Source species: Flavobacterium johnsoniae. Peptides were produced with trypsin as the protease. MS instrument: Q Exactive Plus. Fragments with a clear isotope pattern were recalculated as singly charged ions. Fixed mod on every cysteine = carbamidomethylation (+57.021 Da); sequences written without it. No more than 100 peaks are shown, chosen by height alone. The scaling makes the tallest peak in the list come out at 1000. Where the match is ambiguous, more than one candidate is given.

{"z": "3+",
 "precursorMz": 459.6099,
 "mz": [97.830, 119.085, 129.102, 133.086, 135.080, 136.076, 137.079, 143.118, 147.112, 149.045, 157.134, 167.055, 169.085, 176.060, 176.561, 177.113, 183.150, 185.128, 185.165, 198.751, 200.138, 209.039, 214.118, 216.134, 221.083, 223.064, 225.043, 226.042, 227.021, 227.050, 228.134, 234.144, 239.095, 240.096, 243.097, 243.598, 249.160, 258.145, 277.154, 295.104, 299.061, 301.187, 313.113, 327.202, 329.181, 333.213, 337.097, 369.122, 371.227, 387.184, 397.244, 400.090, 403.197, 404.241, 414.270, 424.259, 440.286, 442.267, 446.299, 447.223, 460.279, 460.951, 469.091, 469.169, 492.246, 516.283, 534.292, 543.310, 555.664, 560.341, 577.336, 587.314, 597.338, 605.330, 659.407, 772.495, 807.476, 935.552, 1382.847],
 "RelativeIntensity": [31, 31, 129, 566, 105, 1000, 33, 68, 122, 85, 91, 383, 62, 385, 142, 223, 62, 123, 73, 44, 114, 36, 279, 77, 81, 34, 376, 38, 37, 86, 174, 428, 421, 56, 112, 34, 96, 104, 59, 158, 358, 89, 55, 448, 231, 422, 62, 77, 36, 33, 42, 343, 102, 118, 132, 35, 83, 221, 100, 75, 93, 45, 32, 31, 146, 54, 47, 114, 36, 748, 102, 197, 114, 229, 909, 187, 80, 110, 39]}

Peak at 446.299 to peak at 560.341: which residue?
For a gap of 114.042, the match is asparagine (N), with residue mass 114.043.

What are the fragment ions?
147.112 -> y1 +K, 234.144 -> y2 +S, 333.213 -> y3 +V, 446.299 -> y4 +I, 560.341 -> y5 +N, 659.407 -> y6 +V, 772.495 -> y7 +I, 935.552 -> y8 +Y, 185.128 -> b2 +LA, 329.181 -> b4 +SG, 442.267 -> b5 +I, 605.330 -> b6 +Y, 129.102 -> y1-18, 216.134 -> y2-18, 543.310 -> y5-17, 424.259 -> b5-18, 587.314 -> b6-18, 157.134 -> a2, 301.187 -> a4, 414.270 -> a5, 577.336 -> a6, 200.138 -> int(NI-28), 214.118 -> int(VN), 228.134 -> int(NI), 249.160 -> int(IY-28), 258.145 -> int(SGI), 277.154 -> int(IY), 327.202 -> int(IVN), 440.286 -> int(IVNI), 136.076 -> immonium Y, 137.079 -> immonium Y isotope

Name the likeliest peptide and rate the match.
LASGIYIVNIVSK 99%

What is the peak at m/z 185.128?
The m/z 185.128 peak is b2, meaning the first 2 residues (LA), charge 1+.

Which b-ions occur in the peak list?
b2, b4, b5 and b6.

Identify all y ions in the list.
y1, y2, y3, y4, y5, y6, y7 and y8.